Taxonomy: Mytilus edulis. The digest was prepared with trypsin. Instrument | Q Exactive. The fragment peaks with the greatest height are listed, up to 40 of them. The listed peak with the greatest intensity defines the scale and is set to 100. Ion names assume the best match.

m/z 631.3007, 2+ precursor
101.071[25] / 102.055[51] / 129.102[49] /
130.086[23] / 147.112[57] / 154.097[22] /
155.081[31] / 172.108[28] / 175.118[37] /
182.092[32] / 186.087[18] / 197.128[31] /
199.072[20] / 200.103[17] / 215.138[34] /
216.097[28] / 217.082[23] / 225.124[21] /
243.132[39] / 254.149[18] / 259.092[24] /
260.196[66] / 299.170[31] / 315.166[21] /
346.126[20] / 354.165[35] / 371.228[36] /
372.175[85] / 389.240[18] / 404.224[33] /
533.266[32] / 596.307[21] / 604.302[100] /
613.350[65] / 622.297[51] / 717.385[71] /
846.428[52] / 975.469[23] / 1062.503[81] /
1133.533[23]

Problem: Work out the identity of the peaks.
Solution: 175.118 y1, 404.224 y3, 533.266 y4, 604.302 y5, 717.385 y6, 846.428 y7, 975.469 y8, 1062.503 y9, 1133.533 y10, 200.103 b2, 182.092 b2-H2O, 101.071 a1, 172.108 a2, 622.297 precursor-H2O 2+, 199.072 SE-H2O internal, 215.138 EL-CO internal, 217.082 SE internal, 225.124 EL-H2O internal, 243.132 EL internal, 259.092 EE internal, 354.165 EEL-H2O internal, 372.175 EEL internal, 102.055 imm E

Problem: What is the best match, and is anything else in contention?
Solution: QASEELAETQR [firm]

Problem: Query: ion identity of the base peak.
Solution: The annotation at m/z 604.302 is y5, which stands for the last 5 residues (AETQR), charge 1+.

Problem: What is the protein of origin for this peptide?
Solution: DNAH (MEDL_19090, A0A8S3RCY8), residues 887 to 897.

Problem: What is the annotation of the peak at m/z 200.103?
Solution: m/z 200.103 is assigned as b2, that is, the first 2 residues (QA), charge 1+.

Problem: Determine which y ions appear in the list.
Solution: y1, y3, y4, y5, y6, y7, y8, y9 and y10.